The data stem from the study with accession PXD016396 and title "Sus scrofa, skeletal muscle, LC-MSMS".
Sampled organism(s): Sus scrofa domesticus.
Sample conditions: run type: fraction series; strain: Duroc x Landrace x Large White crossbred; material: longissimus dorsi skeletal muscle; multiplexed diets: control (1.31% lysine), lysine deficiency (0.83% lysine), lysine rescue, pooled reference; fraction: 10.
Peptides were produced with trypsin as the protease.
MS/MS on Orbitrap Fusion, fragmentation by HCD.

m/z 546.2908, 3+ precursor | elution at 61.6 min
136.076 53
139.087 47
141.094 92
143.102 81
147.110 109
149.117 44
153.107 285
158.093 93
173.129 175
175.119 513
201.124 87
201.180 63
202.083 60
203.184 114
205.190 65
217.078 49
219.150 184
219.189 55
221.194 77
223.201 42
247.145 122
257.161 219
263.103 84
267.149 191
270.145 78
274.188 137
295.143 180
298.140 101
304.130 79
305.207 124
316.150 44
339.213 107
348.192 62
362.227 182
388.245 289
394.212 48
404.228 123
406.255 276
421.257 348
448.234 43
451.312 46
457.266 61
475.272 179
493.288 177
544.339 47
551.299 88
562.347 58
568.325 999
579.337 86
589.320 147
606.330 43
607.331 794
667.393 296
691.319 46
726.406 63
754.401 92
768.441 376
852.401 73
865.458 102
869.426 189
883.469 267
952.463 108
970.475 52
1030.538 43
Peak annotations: 568.325 -> y4; 607.331 -> b3; 175.119 -> y1; 768.441 -> y6; 421.257 -> y3; 667.393 -> y5; 883.469 -> y7; 257.161 -> y2-NH3; 267.149 -> int(FF-CO); 869.426 -> b5; 219.150 -> int(VF-CO); 295.143 -> int(FF); 493.288 -> b2; 173.129 -> int(TV-CO); 589.320 -> b3-H2O; 274.188 -> y2; 404.228 -> y3-NH3; 247.145 -> int(VF); 952.463 -> b6-H2O; 865.458 -> y7-H2O; 298.140 -> int(DTV-H2O); 158.093 -> y1-NH3; 754.401 -> b4; 551.299 -> y4-NH3; 201.124 -> int(TV); 579.337 -> a3; 263.103 -> int(FD); 852.401 -> b5-NH3; 726.406 -> a4; 348.192 -> int(TVF); 202.083 -> int(SN); 970.475 -> b6; 394.212 -> int(VFF); 316.150 -> int(DTV); 1030.538 -> y8
Leading candidate: [+304.2054]-TSNFDTVFFVR (very strong)
Molecular formula: C69[13C]7H113N18[15N]O21
Error: -3.5 ppm
Matched intensity: 70%
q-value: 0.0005
Neutral mass: 1635.851 Da